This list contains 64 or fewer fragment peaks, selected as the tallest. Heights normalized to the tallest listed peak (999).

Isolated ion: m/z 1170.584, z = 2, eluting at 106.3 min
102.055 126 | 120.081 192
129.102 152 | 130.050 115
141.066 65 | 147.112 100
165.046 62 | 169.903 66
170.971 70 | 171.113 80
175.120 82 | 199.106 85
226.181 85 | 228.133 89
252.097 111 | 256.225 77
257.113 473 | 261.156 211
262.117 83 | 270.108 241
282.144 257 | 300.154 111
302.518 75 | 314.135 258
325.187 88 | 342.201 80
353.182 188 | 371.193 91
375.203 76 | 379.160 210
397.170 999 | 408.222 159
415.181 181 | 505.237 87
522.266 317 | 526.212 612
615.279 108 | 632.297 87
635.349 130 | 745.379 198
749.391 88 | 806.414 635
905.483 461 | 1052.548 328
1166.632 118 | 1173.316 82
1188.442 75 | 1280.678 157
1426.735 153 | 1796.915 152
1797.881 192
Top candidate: (fo)-VEGTEPTTAFNLFVGNLNFNK
ID confidence: fairly high, 90%
PTMs: formylation on the N-terminus | Elemental formula: C106H158N26O34 | Explained intensity: 72% | Protein's organism: Homo sapiens | Neutral mass: 2339.153 Da | Order not fixed by the main ion series: V1-E2, P6-A9, F10-L12
Peaks accounted for: 102.06 is Imm-E, 120.08 is Imm-F, 129.10 is y1-H2O, 147.11 is y1, 171.11 is int PT-CO, 199.11 is int PT, 228.13 is int NL, 257.11 is b2, 261.16 is y2, 262.12 is int FN, 282.14 is int PTT-H2O, 300.15 is int PTT, 314.14 is b3, 371.19 is int PTTA, 375.20 is int FNL, 397.17 is b4-H2O, 408.22 is y3, 415.18 is b4, 505.24 is y4-NH3, 522.27 is y4, 526.21 is b5-H2O, 635.35 is y5, 749.39 is y6, 806.41 is y7, 905.48 is y8, 1052.55 is y9, 1426.74 is y12, 1796.92 is y16

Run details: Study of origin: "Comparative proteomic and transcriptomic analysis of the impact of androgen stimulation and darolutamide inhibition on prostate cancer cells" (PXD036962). Origin (species): Homo sapiens. Experimental condition: strain: VCaP; material: prostate cancer cell line. The peptides result from digestion with trypsin. Fragmentation was carried out by HCD, with Q Exactive Plus as the instrument.